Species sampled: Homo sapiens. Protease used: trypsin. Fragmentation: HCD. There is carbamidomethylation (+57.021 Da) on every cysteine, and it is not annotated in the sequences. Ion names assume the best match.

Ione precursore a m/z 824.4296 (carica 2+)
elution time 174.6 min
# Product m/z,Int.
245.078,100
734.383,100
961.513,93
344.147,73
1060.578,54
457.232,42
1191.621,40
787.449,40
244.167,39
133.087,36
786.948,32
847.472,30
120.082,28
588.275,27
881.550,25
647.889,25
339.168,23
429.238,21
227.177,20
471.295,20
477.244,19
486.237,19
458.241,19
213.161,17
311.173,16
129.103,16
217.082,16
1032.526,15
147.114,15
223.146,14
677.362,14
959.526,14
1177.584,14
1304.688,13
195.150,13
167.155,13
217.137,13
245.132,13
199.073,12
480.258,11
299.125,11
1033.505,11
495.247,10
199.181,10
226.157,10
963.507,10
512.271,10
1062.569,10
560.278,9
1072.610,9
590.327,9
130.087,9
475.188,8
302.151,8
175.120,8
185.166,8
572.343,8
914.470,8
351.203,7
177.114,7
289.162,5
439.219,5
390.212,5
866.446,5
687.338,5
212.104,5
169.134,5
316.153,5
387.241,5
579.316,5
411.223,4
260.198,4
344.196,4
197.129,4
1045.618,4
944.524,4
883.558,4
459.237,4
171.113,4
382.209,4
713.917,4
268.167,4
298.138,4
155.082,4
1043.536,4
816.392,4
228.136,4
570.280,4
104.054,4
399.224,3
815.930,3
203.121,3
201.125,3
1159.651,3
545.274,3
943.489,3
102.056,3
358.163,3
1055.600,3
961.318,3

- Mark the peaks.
  245.078: b2 | 734.383: y8 | 961.513: y10 | 344.147: b3 | 1060.578: y11 | 457.232: b4 | 1191.621: y12 | 847.472: y9 | 588.275: b5 | 429.238: a4 | 477.244: y5 | 213.161: int. VL | 217.082: a2 | 677.362: y7 | 217.137: int. LM-CO | 245.132: int. LM | 560.278: a5 | 590.327: y6 | 175.120: y1 | 185.166: int. VL-CO | 914.470: b8 | 289.162: y3 | 439.219: b4-H2O | 390.212: y4 | 687.338: b6 | 316.153: a3 | 459.237: y5-H2O | 171.113: int. IG | 228.136: int. NI | 104.054: imm. M | 201.125: int. SL | 102.056: imm. E

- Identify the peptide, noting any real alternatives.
  N[Deamidated]EVLMVNIGSLSTGGR (confident)

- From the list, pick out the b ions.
  b2, b3, b4, b5, b6 and b8.

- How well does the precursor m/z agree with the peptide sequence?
  Against the calculated m/z of 824.4222, the error is +9.0 ppm.

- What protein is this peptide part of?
  Eukaryotic translation initiation factor 2 subunit 3B (EIF2S3B, Q2VIR3), residues 401 to 416 (shared; other genes: 1).

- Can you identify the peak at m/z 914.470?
  The m/z 914.470 peak is b8, meaning the first 8 residues (NEVLMVNI), charge 1+.